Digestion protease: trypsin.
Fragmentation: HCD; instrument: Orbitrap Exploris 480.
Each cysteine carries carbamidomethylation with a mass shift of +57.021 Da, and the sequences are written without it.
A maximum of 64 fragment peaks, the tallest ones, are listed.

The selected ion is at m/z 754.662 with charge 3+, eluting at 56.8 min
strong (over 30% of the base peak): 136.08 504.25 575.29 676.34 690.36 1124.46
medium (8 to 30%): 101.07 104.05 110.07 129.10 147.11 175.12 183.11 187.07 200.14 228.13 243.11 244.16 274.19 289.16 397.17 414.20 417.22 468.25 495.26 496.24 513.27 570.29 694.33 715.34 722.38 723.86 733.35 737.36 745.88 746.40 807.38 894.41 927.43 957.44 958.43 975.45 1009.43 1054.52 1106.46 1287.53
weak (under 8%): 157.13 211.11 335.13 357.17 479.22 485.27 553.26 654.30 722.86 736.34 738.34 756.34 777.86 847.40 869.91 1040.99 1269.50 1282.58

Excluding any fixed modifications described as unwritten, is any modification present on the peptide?
Negative.

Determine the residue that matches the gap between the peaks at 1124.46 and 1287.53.
Subtraction gives 163.07, which matches the residue mass of tyrosine (Y) (163.06).

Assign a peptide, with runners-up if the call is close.
QVEGVGYNQYDDSMTASQNR (0.99)

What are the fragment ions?
y6 676.34; Imm-Y 136.08; y5 575.29; y4 504.25; y10 1124.46; y7 807.38; y9 1009.43; y8 894.41; Imm-M 104.05; y11 1287.53; a2 200.14; b5 513.27; y1 175.12; b2 228.13; b9 975.45; b7 733.35; internal NQ 243.11; b6 570.29; a1 101.07; b4-NH3 397.17; y3 417.22; y2 289.16; b5-H2O 495.26; b9-NH3 958.43; b5-NH3 496.24; y10-H2O 1106.46; b7-H2O 715.34; b9-H2O 957.44; internal EG 187.07; b4 414.20; b6-NH3 553.26; a5 485.27; b2-NH3 211.11; b8 847.40; internal GYN 335.13